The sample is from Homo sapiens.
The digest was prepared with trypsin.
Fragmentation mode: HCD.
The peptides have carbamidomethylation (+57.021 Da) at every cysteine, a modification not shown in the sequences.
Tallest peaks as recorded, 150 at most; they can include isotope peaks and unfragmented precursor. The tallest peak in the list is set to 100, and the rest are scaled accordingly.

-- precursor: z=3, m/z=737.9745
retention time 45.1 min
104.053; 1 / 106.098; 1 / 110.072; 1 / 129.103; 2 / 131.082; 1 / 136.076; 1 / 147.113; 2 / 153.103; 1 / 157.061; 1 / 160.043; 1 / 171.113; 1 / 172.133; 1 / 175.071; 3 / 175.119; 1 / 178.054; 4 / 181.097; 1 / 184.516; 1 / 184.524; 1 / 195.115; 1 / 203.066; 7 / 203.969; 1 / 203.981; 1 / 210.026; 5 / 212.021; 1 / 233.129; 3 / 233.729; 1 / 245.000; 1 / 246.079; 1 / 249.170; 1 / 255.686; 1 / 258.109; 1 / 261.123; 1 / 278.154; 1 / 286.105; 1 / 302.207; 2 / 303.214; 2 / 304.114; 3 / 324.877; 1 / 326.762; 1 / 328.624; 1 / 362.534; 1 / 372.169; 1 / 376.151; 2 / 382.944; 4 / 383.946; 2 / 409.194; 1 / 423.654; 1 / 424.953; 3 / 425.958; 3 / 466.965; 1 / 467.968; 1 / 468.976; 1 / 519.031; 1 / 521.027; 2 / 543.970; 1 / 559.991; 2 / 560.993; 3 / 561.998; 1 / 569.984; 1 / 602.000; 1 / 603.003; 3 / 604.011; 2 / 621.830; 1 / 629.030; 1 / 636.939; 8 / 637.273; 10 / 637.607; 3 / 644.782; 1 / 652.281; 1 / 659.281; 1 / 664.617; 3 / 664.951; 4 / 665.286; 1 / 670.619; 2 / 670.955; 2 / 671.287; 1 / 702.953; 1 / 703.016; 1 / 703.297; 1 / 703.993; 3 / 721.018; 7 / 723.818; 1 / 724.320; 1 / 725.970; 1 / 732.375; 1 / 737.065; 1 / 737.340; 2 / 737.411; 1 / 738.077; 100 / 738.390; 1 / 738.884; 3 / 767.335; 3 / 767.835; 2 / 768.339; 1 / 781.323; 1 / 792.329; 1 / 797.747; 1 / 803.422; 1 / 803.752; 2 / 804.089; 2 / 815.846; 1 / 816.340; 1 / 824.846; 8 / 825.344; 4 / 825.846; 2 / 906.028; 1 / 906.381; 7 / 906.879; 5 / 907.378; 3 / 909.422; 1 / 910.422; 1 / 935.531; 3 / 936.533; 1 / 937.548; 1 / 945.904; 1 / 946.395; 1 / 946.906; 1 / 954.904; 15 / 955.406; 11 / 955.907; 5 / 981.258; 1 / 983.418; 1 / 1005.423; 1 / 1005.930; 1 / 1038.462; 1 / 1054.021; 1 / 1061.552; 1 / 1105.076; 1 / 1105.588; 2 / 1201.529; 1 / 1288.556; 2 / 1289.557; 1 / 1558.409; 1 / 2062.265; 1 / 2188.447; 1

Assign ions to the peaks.
104.05 imm M, 129.10 y1-H2O, 136.08 imm Y, 147.11 y1, 175.07 a2, 203.07 b2, 278.15 y2, 286.11 b3-H2O, 304.11 b3, 376.15 internal PYD, 409.19 y3, 636.94 y16³⁺, 637.27 y16³⁺ iso1, 637.61 y16³⁺ iso2, 644.78 y10²⁺, 652.28 y5, 670.62 y17³⁺, 670.96 y17³⁺ iso1, 671.29 y17³⁺ iso2, 723.82 y12²⁺, 724.32 y12²⁺ iso1, 767.34 y13²⁺, 767.84 y13²⁺ iso1, 768.34 y13²⁺ iso2, 781.32 y6, 815.85 y14-H2O²⁺, 816.34 y14-NH3²⁺, 824.85 y14²⁺, 825.34 y14²⁺ iso1, 825.85 y14²⁺ iso2, 906.38 y15²⁺, 906.88 y15²⁺ iso1, 907.38 y15²⁺ iso2, 909.42 y7, 910.42 y7 iso1, 945.90 y16-H2O²⁺, 954.90 y16²⁺, 955.41 y16²⁺ iso1, 955.91 y16²⁺ iso2, 1005.42 y17²⁺, 1005.93 y17²⁺ iso1, 1038.46 y8, 1201.53 y9, 1288.56 y10, 1289.56 y10 iso1

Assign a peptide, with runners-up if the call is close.
SDTPYDSSASYEKENEMMK (99%)